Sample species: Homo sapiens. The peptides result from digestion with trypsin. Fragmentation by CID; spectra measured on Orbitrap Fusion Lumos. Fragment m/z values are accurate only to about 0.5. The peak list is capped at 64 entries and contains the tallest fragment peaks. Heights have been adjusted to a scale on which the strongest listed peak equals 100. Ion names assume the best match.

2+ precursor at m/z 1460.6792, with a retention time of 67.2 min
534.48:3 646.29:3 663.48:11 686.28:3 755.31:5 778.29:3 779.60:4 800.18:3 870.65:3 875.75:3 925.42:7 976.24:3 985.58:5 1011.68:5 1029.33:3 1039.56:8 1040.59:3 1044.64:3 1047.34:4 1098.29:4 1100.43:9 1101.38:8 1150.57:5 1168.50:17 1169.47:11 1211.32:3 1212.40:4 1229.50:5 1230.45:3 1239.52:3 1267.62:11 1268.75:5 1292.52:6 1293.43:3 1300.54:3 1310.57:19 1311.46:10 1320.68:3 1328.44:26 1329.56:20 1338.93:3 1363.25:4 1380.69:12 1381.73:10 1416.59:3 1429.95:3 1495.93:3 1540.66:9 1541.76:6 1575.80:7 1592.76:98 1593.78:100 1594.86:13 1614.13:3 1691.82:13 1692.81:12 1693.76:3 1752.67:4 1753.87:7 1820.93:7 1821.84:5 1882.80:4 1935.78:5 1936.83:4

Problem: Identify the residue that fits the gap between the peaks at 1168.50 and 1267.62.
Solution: The difference is 99.12, which corresponds to valine (V), residue mass 99.07.

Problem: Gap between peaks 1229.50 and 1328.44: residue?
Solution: The peaks are 98.94 apart, matching valine (V) with residue mass 99.07.

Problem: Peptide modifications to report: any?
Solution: Yes, the peptide has a TMT 6/10/11-plex tag on K25.

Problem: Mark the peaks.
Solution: 663.48 y4, 778.29 y5, 925.42 y6, 1039.56 y7, 1168.50 y8, 1267.62 y9, 1380.69 y10, 1592.76 y12, 1691.82 y13, 1820.93 y14, 1935.78 y15, 755.31 b8, 1100.43 b11, 1229.50 b12, 1328.44 b13, 1540.66 b15, 1752.67 b17, 646.29 y4-17, 1150.57 y8-18, 1575.80 y12-17, 1212.40 b12-17, 1310.57 b13-18, 1300.54 a13, 1040.59 y7 M+1, 1169.47 y8 M+1, 1230.45 b12 M+1, 1268.75 y9 M+1, 1311.46 b13-18 M+1, 1329.56 b13 M+1, 1381.73 y10 M+1, 1541.76 b15 M+1, 1593.78 y12 M+1, 1692.81 y13 M+1, 1821.84 y14 M+1, 1936.83 y15 M+1

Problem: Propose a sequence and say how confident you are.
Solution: APLATGEDDDDEVPDLVENFDEASK(+229.16)
Assignment confidence: confident

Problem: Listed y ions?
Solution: y4, y5, y6, y7, y8, y9, y10, y12, y13, y14 and y15.

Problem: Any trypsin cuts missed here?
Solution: No missed sites.

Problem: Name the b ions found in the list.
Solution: b8, b11, b12, b13, b15 and b17.